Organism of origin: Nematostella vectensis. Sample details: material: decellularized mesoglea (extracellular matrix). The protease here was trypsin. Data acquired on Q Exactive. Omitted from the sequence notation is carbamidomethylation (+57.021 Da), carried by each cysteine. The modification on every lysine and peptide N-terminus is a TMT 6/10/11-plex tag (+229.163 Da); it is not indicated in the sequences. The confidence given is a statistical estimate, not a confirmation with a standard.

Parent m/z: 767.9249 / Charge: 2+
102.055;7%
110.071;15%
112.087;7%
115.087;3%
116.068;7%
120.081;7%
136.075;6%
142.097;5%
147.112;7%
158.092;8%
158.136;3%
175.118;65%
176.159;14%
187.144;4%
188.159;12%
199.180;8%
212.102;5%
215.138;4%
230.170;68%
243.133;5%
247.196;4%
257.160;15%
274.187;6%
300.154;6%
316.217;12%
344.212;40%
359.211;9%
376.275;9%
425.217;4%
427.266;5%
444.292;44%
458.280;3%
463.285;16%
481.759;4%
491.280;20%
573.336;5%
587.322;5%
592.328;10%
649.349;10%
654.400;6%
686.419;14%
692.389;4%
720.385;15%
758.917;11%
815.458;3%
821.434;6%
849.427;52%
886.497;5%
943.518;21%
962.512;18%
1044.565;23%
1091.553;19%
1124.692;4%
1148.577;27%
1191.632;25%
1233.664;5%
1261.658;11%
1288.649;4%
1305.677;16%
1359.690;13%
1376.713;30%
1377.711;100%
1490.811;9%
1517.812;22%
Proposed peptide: NFTGAEIEGLVR, secure
Mods: only the fixed ones; Formula: C65[13C]4H112N17[15N]O21; Error: -0.1 ppm; Explained intensity: 65%; Backbone bonds with an ion: 11 of 11; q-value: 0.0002; Protein's organism: Nematostella vectensis; Observed mass: 1533.835 Da
Labelled peaks: 230.170 -> whole tag, 175.118 -> y1, 849.427 -> b6, 444.292 -> y4, 344.212 -> b1, 1148.577 -> b9, 1191.632 -> y11, 1044.565 -> y10, 943.518 -> y9, 491.280 -> b2, 1091.553 -> b8, 962.512 -> b7, 463.285 -> a2, 720.385 -> b5, 257.160 -> y2-NH3, 686.419 -> y6, 316.217 -> a1, 1261.658 -> b10, 758.917 -> prec-H2O^2, 649.349 -> b4, 592.328 -> b3, 158.092 -> y1-NH3, 120.081 -> imm(F), 102.055 -> imm(E), 112.087 -> imm(R-NH3), 821.434 -> a6, 274.187 -> y2, 300.154 -> int(IEG), 427.266 -> y4-NH3, 886.497 -> y8, 243.133 -> int(EI), 573.336 -> y5, 1233.664 -> a10, 692.389 -> a5, 215.138 -> int(EI-CO), 815.458 -> y7